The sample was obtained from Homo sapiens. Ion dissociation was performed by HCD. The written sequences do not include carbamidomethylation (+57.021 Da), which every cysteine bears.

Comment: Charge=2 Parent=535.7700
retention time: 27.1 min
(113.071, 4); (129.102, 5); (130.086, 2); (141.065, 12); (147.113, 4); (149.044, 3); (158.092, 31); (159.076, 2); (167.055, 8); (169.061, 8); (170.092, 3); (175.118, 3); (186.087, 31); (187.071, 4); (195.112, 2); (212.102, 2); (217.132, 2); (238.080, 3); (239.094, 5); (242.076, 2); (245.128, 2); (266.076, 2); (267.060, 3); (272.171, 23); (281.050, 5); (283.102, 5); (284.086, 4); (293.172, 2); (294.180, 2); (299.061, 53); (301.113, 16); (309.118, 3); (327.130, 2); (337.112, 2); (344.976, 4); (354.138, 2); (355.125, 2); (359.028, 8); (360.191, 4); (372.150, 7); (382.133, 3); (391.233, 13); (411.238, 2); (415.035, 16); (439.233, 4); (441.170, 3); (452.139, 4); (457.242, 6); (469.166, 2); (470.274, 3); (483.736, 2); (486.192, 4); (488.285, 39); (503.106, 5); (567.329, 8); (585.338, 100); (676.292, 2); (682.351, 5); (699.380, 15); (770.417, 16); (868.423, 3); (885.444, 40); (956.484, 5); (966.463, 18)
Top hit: NADANPPPFK
Estimated probability: 90%
Modified residues: none
Monoisotopic mass: 1069.5193 Da
Precursor mass error: +5.8 ppm
Intensity explained: 63%
Cleavages seen: 9 of 9
Observed mass: 1069.525 Da
Residues the ladder does not order: none
Peak assignments:
147.113,y1
294.180,y2
391.233,y3
488.285,y4
585.338,y5
293.172,y5(2+)
699.380,y6
770.417,y7
885.444,y8
956.484,y9
186.087,b2
301.113,b3
372.150,b4
486.192,b5
129.102,y1-H2O
130.086,y1-NH3
470.274,y4-H2O
682.351,y6-NH3
868.423,y8-NH3
169.061,b2-NH3
283.102,b3-H2O
284.086,b3-NH3
354.138,b4-H2O
355.125,b4-NH3
469.166,b5-NH3
158.092,a2
159.076,internal AD-CO
187.071,internal AD
195.112,internal PP
212.102,internal NP
217.132,internal PF-CO
245.128,internal PF
439.233,internal PPPF